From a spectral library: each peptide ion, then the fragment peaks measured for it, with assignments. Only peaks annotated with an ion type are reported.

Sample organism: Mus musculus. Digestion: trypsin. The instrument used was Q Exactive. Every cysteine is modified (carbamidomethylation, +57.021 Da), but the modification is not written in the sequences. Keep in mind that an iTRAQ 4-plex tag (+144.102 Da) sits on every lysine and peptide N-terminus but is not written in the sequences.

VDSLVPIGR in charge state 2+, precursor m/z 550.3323
145.108, int 100.0 [whole tag]
158.092, int 8.5 [y1-NH3]
175.119, int 38.8 [y1]
215.114, int 7.6 [y2-NH3]
216.183, int 14.6 [a1]
232.140, int 8.9 [y2]
244.178, int 14.0 [b1]
359.205, int 25.0 [b2]
425.250, int 39.1 [y4-NH3]
428.226, int 16.3 [b3-H2O]
442.277, int 66.0 [y4]
446.236, int 25.5 [b3]
531.327, int 13.6 [a4]
541.310, int 32.1 [b4-H2O]
541.347, int 21.2 [y5]
559.322, int 31.7 [b4]
654.430, int 16.9 [y6]
658.391, int 25.6 [b5]
741.463, int 82.0 [y7]
856.489, int 79.4 [y8]
Confidence in the match: 99%

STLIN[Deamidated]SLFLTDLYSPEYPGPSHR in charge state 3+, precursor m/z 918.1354
110.071, int 21.6 [H immonium]
120.081, int 100.0 [F immonium]
136.076, int 41.3 [Y immonium]
145.109, int 19.2 [whole tag]
158.092, int 15.8 [y1-NH3]
175.119, int 54.6 [y1]
199.107, int 18.5 [PE-CO internal]
227.103, int 22.6 [PE internal]
333.190, int 11.5 [b2]
418.277, int 20.1 [a3]
446.275, int 60.1 [b3]
476.225, int 10.5 [PGPSH internal]
559.355, int 48.1 [b4]
633.313, int 11.4 [y6-NH3]
650.336, int 68.0 [y6]
674.384, int 33.5 [b5]
743.406, int 25.3 [b6-H2O]
761.417, int 31.1 [b6]
813.398, int 28.6 [y7]
856.495, int 18.0 [b7-H2O]
874.501, int 30.7 [b7]
925.411, int 11.7 [y8-NH3]
1021.568, int 32.5 [b8]
1039.499, int 44.3 [y9]
1126.525, int 37.0 [y10]
1289.588, int 20.5 [y11]
Confidence in the match: 99%

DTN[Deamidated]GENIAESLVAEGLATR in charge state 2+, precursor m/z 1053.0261
145.109, int 11.3 [whole tag]
158.092, int 12.5 [y1-NH3]
175.119, int 46.9 [y1]
201.087, int 9.8 [AE internal]
201.123, int 9.3 [SL internal]
259.138, int 10.6 [y2-NH3]
260.135, int 67.3 [b1]
361.184, int 16.0 [b2]
458.198, int 13.0 [b3-H2O]
476.211, int 100.0 [b3]
500.278, int 12.5 [y5-NH3]
517.308, int 48.0 [y5]
533.232, int 33.8 [b4]
629.323, int 11.2 [y6-NH3]
634.280, int 24.4 [a5]
662.278, int 63.7 [b5]
717.388, int 20.4 [y7]
748.324, int 18.2 [a6]
776.319, int 91.7 [b6]
889.408, int 23.1 [b7]
929.540, int 15.3 [y9]
960.444, int 13.1 [b8]
1016.578, int 23.3 [y10]
1145.620, int 15.2 [y11]
1146.620, int 18.2 [y11 13C]
1216.651, int 50.6 [y12]
1443.778, int 15.7 [y14]
1629.862, int 13.1 [y16]
Confidence in the match: 99%